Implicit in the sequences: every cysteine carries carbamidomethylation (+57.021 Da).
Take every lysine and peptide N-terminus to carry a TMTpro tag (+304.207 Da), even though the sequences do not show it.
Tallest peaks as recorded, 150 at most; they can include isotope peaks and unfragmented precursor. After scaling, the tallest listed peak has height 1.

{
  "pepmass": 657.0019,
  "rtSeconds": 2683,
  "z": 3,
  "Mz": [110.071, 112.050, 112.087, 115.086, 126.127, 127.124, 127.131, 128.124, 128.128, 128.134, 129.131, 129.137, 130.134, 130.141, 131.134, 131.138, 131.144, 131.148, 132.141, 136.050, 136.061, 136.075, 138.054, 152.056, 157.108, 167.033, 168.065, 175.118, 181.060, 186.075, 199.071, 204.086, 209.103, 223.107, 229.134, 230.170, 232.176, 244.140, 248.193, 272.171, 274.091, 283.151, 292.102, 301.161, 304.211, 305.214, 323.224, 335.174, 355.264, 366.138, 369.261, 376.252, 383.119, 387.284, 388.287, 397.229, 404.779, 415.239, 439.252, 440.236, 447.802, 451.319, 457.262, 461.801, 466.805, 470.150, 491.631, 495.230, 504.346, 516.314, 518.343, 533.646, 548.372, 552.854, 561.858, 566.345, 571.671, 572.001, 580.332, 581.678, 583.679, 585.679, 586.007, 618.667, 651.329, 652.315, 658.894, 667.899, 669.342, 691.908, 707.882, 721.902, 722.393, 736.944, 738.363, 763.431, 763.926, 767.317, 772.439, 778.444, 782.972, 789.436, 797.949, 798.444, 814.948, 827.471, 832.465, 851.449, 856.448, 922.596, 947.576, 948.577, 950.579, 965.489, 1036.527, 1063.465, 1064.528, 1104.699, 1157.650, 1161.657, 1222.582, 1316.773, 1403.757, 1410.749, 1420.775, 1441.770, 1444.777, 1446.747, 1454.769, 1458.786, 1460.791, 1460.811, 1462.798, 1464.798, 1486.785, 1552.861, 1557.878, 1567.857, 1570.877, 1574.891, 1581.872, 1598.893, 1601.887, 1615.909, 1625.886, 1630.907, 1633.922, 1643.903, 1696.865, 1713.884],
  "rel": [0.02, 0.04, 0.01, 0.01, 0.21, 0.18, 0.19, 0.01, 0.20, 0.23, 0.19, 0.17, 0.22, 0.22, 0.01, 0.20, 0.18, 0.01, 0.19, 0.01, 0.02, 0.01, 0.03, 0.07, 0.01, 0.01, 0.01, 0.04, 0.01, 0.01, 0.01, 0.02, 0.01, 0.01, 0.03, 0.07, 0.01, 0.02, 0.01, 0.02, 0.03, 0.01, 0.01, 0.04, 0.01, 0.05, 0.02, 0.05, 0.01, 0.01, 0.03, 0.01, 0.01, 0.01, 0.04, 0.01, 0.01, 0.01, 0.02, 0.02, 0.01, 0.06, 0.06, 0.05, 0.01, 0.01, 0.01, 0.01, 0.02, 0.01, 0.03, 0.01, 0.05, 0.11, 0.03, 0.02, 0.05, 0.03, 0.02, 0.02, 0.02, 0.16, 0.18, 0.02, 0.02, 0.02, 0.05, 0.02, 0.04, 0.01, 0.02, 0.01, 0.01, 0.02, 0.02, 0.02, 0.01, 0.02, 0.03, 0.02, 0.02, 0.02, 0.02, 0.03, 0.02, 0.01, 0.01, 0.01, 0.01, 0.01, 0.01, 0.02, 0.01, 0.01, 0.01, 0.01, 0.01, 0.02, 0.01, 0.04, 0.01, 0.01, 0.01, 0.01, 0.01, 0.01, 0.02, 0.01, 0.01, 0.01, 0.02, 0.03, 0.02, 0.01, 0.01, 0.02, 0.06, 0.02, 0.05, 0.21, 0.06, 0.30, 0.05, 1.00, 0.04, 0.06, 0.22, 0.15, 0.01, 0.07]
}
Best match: KANLS[Phospho]PDRGS[Phospho]R
Posterior probability: 0.99
Modifications: phosphorylation on S5 and phosphorylation on S10; Chemical formula: C64[13C]14H137N21[15N]4O29P2; Calculated mass: 1967.9840 Da; Error: -0.1 ppm; Explained intensity: 42%; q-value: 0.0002; Protein: Zinc finger CCCH domain-containing protein 18 (Zc3h18, Q0P678); Taxon: Mus musculus
Annotated peaks: R-NH3 immonium (112.09); reporter ion (126.13); reporter ion (127.12); reporter ion (127.13); reporter ion (128.12); reporter ion (128.13); reporter ion (128.13); reporter ion (129.13); reporter ion (129.14); reporter ion (130.13); reporter ion (130.14); reporter ion (131.13); reporter ion (131.14); reporter ion (131.14); reporter ion (131.15); reporter ion (132.14); y1-H2O (157.11); y1 (175.12); y4-H3PO4^2 (229.13); y2-H3PO4 (244.14); y3-H3PO4 (301.16); tag ion (305.21); y6-H3PO4^2 (335.17); b1^2 (369.26); b2^2 (404.78); y4-H3PO4 (457.26); b3^2 (461.80); b4^2 (518.34); b5-H3PO4^2 (552.85); p-NH3^3 (651.33); b7-H3PO4^2 (658.89); y6-H3PO4 (669.34); b7^2 (707.88); b8-H3PO4^2 (736.94); y6 (767.32); b3 (922.60); y9-H3PO4 (1063.47); b5-H3PO4 (1104.70); b7-H3PO4 (1316.77)

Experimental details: The biological source of the sample is Mus musculus. The sample: material: chondrocytes; extract: phosphopeptide enriched (Fe-NTA); fraction: 01. Digestion of the proteins employed trypsin. What were the spectra measured on? Orbitrap Fusion Lumos.